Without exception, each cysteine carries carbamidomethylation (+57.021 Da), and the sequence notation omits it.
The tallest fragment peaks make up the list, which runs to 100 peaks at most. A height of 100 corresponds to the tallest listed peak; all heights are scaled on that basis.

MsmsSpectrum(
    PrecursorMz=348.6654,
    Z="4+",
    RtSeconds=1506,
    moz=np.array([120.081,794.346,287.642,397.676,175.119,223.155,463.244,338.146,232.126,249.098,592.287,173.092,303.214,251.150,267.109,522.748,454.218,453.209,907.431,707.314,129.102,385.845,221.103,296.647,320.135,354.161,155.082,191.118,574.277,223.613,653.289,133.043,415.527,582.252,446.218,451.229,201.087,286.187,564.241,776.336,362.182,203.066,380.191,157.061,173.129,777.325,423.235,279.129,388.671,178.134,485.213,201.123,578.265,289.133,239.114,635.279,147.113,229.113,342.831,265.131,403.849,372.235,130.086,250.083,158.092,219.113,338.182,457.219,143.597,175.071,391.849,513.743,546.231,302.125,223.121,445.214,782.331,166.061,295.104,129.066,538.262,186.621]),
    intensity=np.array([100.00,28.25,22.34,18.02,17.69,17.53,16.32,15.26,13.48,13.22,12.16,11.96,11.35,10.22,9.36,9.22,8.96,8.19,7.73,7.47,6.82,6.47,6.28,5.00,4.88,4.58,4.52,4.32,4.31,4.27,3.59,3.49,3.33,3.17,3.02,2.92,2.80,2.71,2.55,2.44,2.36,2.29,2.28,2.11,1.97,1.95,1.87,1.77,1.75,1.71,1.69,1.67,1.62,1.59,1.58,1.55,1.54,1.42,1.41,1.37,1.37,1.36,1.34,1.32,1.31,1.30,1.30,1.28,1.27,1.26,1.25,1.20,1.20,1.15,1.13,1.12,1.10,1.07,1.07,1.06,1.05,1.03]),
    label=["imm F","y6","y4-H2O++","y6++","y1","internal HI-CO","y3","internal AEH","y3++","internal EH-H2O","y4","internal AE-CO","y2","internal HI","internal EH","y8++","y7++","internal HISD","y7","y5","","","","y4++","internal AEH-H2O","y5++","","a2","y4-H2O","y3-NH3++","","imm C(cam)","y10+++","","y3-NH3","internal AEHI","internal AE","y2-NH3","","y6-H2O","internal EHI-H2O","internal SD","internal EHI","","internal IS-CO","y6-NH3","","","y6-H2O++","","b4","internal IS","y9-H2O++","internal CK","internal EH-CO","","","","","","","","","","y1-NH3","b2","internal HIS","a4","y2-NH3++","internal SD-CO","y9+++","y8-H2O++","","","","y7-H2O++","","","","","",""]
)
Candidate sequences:
1. FAEHISDECKR (confidence 99%)
Modified residues: only the fixed ones
Formula: C58H90N18O20S
Monoisotopic mass: 1390.6299 Da
Mass error: +1.8 ppm
Explained intensity: 87%
From protein: Large ribosomal subunit protein uL3 (RPL3, P39023)
Neutral mass: 1390.632 Da

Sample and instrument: Taxon: Homo sapiens. Dissociation method: HCD.